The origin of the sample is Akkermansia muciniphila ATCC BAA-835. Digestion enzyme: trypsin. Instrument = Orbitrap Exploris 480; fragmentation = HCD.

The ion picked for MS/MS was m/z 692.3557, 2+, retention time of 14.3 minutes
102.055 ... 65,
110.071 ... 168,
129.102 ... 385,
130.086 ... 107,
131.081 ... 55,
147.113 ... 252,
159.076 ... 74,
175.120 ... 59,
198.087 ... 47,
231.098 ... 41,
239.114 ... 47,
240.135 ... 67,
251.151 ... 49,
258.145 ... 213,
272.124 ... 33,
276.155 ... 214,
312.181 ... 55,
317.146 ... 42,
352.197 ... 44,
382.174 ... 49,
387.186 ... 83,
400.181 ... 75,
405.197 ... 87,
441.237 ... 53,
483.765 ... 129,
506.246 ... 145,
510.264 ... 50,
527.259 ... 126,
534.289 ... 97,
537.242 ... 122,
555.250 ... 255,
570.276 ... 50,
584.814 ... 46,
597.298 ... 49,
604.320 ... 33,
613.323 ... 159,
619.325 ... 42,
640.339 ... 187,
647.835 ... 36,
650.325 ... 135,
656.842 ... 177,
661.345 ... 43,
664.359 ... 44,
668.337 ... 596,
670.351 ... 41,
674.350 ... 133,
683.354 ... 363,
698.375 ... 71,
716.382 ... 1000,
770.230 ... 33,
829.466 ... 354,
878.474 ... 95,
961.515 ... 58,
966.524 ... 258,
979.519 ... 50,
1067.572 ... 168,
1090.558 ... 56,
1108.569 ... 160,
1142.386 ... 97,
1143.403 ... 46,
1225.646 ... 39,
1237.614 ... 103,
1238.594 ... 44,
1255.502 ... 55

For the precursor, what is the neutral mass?
1382.697 Da, which is the difference m/z − 1.00728 multiplied by 2.

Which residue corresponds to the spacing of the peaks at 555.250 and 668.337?
The separation is 113.087, consistent with leucine or isoleucine (L/I) at residue mass 113.084.

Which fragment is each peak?
y1 (147.113) | y2 (276.155) | y3 (405.197) | y4 (506.246) | y5 (619.325) | y6 (716.382) | y7 (829.466) | y8 (966.524) | y8^2 (483.765) | y9 (1067.572) | y9^2 (534.289) | y10^2 (584.814) | y11 (1225.646) | y11^2 (613.323) | y12^2 (656.842) | b2 (159.076) | b4 (317.146) | b6 (555.250) | b7 (668.337) | b9 (878.474) | b10 (979.519) | b11 (1108.569) | b12 (1237.614) | y1-H2O (129.102) | y1-NH3 (130.086) | y2-H2O (258.145) | y3-H2O (387.186) | y6-H2O (698.375) | y11-H2O^2 (604.320) | y12-H2O^2 (647.835) | b3-H2O (198.087) | b5-H2O (400.181) | b6-H2O (537.242) | b7-H2O (650.325) | b10-H2O (961.515) | b11-H2O (1090.558) | a2 (131.081) | a6 (527.259) | a7 (640.339) | precursor-H2O^2 (683.354) | TE internal (231.098) | TH internal (239.114) | HL internal (251.151) | THL internal (352.197) | PLTE internal (441.237) | PLTEE internal (570.276) | Imm-E (102.055) | Imm-H (110.071)

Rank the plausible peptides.
ASGTTHLPLTEEK
Assignment confidence: fairly high, 90%

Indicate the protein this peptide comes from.
Sulfatase (Amuc_1755, B2UML7), residues 151 to 163.